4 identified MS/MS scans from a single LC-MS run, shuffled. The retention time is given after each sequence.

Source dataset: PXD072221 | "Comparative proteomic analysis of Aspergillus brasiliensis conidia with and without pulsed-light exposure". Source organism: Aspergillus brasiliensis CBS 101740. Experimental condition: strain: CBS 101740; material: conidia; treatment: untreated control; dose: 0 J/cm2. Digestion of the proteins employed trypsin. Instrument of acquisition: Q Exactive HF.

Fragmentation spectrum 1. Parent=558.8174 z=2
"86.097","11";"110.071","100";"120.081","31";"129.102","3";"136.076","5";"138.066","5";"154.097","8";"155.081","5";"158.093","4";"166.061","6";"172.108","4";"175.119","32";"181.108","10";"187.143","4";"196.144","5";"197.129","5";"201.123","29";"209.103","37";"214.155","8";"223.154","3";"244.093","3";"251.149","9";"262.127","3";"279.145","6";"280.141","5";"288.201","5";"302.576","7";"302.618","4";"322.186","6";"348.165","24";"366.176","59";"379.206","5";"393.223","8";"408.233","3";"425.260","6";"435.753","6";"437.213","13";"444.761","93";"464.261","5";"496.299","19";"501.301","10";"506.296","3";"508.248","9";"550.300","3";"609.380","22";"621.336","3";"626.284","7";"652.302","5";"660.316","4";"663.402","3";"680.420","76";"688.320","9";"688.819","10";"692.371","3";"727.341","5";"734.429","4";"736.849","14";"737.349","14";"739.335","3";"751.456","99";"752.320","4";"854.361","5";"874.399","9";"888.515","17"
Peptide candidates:
1) DIHAALAHIR (confidence 99%)
Identified fragments: 86.10 is imm L/I; 110.07 is imm H; 158.09 is y1-NH3; 175.12 is y1; 181.11 is int HA-CO; 201.12 is a2; 209.10 is int HA; 223.15 is int IH-CO; 251.15 is int IH; 280.14 is int HAA; 288.20 is y2; 322.19 is int IHA; 348.17 is b3-H2O; 366.18 is b3; 393.22 is int IHAA; 408.23 is y3-NH3; 425.26 is y3; 437.21 is b4; 444.76 is y8++; 496.30 is y4; 501.30 is y9++; 508.25 is b5; 550.30 is prec-NH3++; 609.38 is y5; 621.34 is b6; 680.42 is y6; 692.37 is b7; 734.43 is y7-NH3; 751.46 is y7; 888.52 is y8
Elution time: 27.7 minutes

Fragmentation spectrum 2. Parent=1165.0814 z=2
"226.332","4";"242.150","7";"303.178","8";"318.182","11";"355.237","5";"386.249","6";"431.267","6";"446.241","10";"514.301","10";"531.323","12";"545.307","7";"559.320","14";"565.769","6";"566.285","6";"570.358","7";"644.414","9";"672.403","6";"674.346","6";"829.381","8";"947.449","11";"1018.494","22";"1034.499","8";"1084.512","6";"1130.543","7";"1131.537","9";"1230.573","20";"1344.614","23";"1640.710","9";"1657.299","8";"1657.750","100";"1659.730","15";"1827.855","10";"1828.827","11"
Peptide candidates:
1) FGLLAGLPTDNPDAC[Carbamidomethyl]LEEIQR (confidence 99%)
Identified fragments: 242.15 is int IQ; 303.18 is y2; 318.18 is b3; 431.27 is b4; 545.31 is y4; 559.32 is b6; 644.41 is a7; 672.40 is b7; 674.35 is y5; 829.38 is y14++; 947.45 is y7; 1018.49 is y8; 1230.57 is y10; 1344.61 is y11; 1640.71 is y14-NH3; 1657.75 is y14; 1827.86 is y16
Elution time: 81.4 minutes

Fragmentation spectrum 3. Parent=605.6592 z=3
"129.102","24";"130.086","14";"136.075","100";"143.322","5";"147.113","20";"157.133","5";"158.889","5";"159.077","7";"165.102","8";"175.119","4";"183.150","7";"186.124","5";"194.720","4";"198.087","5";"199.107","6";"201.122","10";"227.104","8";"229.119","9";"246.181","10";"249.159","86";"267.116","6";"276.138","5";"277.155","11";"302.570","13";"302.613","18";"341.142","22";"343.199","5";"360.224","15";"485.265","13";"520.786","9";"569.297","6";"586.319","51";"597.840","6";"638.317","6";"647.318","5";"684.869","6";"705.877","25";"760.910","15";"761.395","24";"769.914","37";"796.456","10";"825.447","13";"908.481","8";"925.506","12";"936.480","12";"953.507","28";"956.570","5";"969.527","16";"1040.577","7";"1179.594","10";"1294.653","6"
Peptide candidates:
1) YIQSEERLPIPENVK (confidence 99%)
Identified fragments: 129.10 is y1-H2O; 130.09 is y1-NH3; 136.08 is imm Y; 147.11 is y1; 199.11 is int PE-CO; 227.10 is int PE; 246.18 is y2; 249.16 is a2; 277.16 is b2; 343.20 is y3-NH3; 360.22 is y3; 569.30 is y5-NH3; 586.32 is y5; 597.84 is y10++; 705.88 is y12++; 760.91 is y13-H2O++; 761.40 is y13-NH3++; 769.91 is y13++; 796.46 is y7
Elution time: 42.2 minutes

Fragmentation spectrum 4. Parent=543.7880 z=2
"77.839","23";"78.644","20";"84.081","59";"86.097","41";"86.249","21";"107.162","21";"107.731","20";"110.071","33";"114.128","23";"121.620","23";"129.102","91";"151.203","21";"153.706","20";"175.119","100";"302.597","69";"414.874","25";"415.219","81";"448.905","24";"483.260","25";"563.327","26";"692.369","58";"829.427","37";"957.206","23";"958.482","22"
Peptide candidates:
1) KEHEIQFR (confidence 99%)
Identified fragments: 84.08 is imm K-NH3; 86.10 is imm L/I; 110.07 is imm H; 175.12 is y1; 415.22 is y6++; 563.33 is y4; 692.37 is y5; 829.43 is y6; 958.48 is y7
Elution time: 8.3 minutes